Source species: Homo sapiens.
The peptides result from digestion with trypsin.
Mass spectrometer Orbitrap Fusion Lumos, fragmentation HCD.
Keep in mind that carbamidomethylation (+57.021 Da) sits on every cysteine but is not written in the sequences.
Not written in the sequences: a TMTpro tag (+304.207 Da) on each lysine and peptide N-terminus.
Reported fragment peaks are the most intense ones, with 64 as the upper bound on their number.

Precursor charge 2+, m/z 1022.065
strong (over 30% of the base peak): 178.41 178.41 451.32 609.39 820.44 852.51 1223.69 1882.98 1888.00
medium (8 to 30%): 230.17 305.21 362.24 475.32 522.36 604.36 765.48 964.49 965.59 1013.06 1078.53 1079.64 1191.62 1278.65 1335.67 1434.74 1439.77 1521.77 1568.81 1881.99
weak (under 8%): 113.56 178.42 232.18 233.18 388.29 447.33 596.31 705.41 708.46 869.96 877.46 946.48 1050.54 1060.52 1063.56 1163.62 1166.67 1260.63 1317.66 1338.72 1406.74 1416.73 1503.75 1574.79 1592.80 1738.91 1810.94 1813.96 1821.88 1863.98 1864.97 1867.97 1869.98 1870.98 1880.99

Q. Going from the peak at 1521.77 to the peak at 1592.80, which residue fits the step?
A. The peaks are 71.03 apart, matching alanine (A) with residue mass 71.04.

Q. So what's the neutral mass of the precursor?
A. Take the m/z, subtract 1.00728, multiply what remains by 2, and you get 2042.115 Da.

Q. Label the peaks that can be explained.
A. y1 = 451.32, y2 = 522.36, y3 = 609.39, y4 = 708.46, y5 = 765.48, y6 = 852.51, y7 = 965.59, y8 = 1079.64, y9 = 1166.67, y10 = 1223.69, y11 = 1338.72, y12 = 1439.77, y13 = 1568.81, b1 = 362.24, b2 = 475.32, b3 = 604.36, b4 = 705.41, b5 = 820.44, b6 = 877.46, b7 = 964.49, b8 = 1078.53, b9 = 1191.62, b10 = 1278.65, b11 = 1335.67, b12 = 1434.74, b13 = 1521.77, b14 = 1592.80, b7-H2O = 946.48, b8-H2O = 1060.52, b10-H2O = 1260.63, b11-H2O = 1317.66, b12-H2O = 1416.73, b13-H2O = 1503.75, b14-H2O = 1574.79, a2 = 447.33, a8 = 1050.54, a9 = 1163.62, a12 = 1406.74, precursor-H2O++ = 1013.06, cleaved tag = 305.21

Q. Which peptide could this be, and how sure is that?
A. GIETDGSNLSGVSAK - secure

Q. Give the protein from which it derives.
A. Suppressor of fused homolog (SUFU, Q9UMX1), residues 258 to 272.

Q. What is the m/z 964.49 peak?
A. The m/z 964.49 peak is b7, meaning the first 7 residues (GIETDGS), charge 1+.